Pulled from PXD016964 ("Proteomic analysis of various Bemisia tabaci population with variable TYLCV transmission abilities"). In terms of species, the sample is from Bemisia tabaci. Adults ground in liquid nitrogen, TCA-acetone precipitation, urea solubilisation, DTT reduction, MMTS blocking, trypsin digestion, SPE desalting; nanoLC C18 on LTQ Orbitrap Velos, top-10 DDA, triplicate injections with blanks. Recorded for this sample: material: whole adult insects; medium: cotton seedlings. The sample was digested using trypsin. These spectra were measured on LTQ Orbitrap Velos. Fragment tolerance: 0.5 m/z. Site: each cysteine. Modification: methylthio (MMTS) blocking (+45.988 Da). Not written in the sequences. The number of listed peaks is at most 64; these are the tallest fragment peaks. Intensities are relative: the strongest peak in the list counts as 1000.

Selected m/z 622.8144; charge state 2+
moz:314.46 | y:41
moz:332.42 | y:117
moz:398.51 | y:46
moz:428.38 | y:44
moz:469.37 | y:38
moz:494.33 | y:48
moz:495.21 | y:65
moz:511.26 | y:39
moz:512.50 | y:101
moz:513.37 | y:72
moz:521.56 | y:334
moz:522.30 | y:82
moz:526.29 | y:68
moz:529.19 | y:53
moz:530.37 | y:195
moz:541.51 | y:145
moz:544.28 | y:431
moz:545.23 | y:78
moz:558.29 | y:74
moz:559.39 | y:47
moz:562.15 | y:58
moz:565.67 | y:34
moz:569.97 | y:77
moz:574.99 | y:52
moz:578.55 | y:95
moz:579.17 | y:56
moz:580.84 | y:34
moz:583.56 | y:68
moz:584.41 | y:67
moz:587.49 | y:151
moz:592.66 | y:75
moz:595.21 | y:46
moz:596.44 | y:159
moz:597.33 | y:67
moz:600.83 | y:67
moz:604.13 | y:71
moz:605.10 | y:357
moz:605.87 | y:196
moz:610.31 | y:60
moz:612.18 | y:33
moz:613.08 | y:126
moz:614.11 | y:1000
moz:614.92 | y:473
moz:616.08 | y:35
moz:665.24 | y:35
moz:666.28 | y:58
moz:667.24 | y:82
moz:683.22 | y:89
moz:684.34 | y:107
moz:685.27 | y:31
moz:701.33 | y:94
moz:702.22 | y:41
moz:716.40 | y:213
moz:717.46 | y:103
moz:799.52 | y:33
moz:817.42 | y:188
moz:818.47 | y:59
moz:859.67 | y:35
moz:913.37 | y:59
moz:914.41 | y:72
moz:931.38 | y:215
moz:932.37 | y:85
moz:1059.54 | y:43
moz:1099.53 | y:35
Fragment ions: 511.26 [b5-H2O+] | 526.29 [y5-H2O+] | 529.19 [b5+] | 530.37 [y10++] | 544.28 [y5+] | 545.23 [y5+ M+1] | 587.49 [y11++] | 612.18 [b6-H2O+] | 614.11 [p-H2O++] | 683.22 [b7-H2O+] | 684.34 [b7-NH3+] | 685.27 [b7-NH3+ M+1] | 701.33 [b7+] | 702.22 [b7+ M+1] | 716.40 [y7+] | 717.46 [y7+ M+1] | 817.42 [y8+] | 818.47 [y8+ M+1] | 913.37 [b9+] | 914.41 [y9-NH3+] | 931.38 [y9+] | 932.37 [y9+ M+1] | 1059.54 [y10+]
Proposed peptide: ANQNTTAPDGKK
Chance of being right: 99%
Modifications: none
Precursor mass error: -1.1 ppm
Explained intensity: 48%
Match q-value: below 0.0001
Protein match: DZF domain-containing protein (BEMITA_LOCUS1238, A0A9P0A0M1)
Position in protein: 496-507